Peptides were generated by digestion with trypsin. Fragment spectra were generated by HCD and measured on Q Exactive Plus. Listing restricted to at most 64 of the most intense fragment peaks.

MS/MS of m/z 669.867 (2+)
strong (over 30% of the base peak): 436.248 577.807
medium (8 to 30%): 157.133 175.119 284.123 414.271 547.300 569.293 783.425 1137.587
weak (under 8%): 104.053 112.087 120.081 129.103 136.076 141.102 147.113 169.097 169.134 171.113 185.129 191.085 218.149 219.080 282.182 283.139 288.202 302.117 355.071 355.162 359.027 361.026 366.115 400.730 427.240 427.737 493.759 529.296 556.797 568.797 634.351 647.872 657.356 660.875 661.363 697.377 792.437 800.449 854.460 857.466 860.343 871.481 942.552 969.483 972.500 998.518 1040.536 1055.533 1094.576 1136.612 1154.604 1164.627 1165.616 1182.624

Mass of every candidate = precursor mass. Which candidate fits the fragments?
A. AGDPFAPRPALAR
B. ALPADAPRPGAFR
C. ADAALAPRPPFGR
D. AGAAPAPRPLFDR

B fits best. The b and y ions that match come to 4 for A, 14 for B, 3 for C and 3 for D.

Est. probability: 99%
Marked peaks: immonium R-NH3 (112.087), immonium F (120.081), internal PA-CO (141.102), a2 (157.133), internal PA (169.097), y1 (175.119), b2 (185.129), b3 (282.182), internal PAD (284.123), internal PADA (355.162), y7²⁺ (400.730), y8-NH3²⁺ (427.737), y8²⁺ (436.248), y9²⁺ (493.759), y5 (547.300), y11-H2O²⁺ (568.797), y11-NH3²⁺ (569.293), y11²⁺ (577.807), y12²⁺ (634.351), prec-NH3²⁺ (661.363), y7-NH3 (783.425), b8 (792.437), y7 (800.449), y8-NH3 (854.460), y8 (871.481), y9-NH3 (969.483), y10-NH3 (1040.536), y11-NH3 (1137.587), y11 (1154.604), b12 (1164.627)
Probably co-isolated: M[+15.9949]AM[+15.9949]DSLQDPVAK, 2+, precursor 669.31. Ions: y1 (147.113), y2 (218.149), b2 (219.080), b3 (366.115), y4 (414.271), y5 (529.296), y6 (657.356), y9 (972.500)